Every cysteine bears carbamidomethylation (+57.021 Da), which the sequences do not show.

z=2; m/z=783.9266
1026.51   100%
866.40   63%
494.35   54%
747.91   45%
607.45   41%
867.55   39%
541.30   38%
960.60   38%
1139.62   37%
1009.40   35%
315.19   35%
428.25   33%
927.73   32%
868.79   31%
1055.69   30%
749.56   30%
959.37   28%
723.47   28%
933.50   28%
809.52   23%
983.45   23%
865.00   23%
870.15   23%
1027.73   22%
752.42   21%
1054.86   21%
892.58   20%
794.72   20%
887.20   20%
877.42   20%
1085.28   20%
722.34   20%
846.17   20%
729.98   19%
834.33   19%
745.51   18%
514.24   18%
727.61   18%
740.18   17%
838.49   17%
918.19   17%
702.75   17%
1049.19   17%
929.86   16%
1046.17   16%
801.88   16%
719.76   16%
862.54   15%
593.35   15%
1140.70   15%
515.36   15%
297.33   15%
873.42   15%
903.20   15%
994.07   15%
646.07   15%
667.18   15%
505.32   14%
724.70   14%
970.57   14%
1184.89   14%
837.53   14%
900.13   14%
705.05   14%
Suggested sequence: unassigned
Neutral mass: 1565.839 Da

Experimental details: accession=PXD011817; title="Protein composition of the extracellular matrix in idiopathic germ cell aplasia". The sample was taken from Homo sapiens. Recorded for this sample: material: testis decellularized extracellular matrix; clinical group: idiopathic non-obstructive azoospermia; extract: urea/thiourea/CHAPS/Zwittergent solubilized ECM proteins, tryptic FASP digest. Enzyme used for proteolysis: trypsin. Mass spectrometer: LTQ Orbitrap. MS2 resolution: low (0.5 m/z tolerance).